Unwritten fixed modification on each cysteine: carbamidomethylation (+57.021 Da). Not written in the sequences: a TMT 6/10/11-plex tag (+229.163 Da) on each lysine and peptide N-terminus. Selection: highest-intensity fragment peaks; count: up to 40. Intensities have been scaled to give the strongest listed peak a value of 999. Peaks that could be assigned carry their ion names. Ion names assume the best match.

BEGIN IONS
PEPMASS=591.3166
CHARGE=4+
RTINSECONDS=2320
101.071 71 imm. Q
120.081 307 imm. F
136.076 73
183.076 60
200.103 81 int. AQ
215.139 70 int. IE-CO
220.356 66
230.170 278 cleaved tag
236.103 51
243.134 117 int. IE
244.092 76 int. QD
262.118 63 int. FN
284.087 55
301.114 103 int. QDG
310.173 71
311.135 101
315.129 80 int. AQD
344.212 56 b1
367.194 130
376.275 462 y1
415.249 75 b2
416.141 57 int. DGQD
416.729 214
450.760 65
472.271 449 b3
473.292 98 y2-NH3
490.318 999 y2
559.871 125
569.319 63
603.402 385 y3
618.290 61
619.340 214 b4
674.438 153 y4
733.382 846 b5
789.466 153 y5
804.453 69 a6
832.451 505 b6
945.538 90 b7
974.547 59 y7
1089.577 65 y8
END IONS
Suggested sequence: NAGFNVIEAQDGQDALNK
Assignment confidence: 99%
Modified residues: only the fixed ones
Calculated monoisotopic mass: 2361.2330 Da
Intensity explained: 84%
Backbone bonds with an ion: 14 of 17
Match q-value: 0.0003
Species: Oceanidesulfovibrio marinus
Order not shown by the fragments: E8-Q10, G12-Q13

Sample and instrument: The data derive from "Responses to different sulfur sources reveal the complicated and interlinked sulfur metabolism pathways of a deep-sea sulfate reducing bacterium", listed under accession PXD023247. Organism of origin: Oceanidesulfovibrio marinus. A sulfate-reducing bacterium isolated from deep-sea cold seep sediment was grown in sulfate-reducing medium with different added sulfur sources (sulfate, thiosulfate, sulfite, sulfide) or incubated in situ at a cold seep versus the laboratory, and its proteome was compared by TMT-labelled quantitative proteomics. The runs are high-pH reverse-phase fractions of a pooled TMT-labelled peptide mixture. The protein sample was treated with trypsin for digestion. The peptide ions were fragmented by HCD; the mass spectrometer was Q Exactive Plus.